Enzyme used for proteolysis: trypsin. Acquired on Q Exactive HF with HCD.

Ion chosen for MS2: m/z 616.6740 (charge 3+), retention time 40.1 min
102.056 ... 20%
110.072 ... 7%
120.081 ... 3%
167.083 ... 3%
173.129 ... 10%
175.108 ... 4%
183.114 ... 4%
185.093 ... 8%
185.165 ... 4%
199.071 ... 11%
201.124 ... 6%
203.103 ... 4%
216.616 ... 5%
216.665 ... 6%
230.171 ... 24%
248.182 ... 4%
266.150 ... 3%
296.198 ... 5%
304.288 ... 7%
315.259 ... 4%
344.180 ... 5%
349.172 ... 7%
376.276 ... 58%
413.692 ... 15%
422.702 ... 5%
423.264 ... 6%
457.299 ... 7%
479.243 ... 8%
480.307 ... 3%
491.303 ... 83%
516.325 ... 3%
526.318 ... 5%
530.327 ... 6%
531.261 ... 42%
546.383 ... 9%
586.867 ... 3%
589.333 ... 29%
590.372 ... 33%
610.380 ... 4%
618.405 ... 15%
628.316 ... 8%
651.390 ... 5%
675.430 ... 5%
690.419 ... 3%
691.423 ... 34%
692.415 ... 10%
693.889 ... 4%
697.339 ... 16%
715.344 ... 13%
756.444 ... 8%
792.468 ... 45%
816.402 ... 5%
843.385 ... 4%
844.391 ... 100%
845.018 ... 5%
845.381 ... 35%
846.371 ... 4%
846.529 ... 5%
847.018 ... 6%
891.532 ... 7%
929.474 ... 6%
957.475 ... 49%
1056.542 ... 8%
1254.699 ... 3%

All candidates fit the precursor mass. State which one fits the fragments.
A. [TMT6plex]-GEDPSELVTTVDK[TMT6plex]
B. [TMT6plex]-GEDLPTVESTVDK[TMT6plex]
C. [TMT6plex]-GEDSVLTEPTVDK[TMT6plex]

Option A: [TMT6plex]-GEDPSELVTTVDK[TMT6plex]. Match counts for b and y ions: 12 for A, 5 for B and 5 for C.

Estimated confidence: 0.99
Peak annotations: 376.276: y1, 491.303: y2, 590.372: y3, 691.423: y4, 792.468: y5, 891.532: y6, 531.261: b3, 628.316: b4, 715.344: b5, 844.391: b6, 957.475: b7, 1056.542: b8, 697.339: b5-H2O, 929.474: a7, 167.083: internal-PS-H2O, 173.129: internal-VT-CO, 175.108: internal-TT-CO, 183.114: internal-VT-H2O, 185.093: internal-PS, 201.124: internal-VT, 203.103: internal-TT, 102.056: imm E, 230.171: tag ion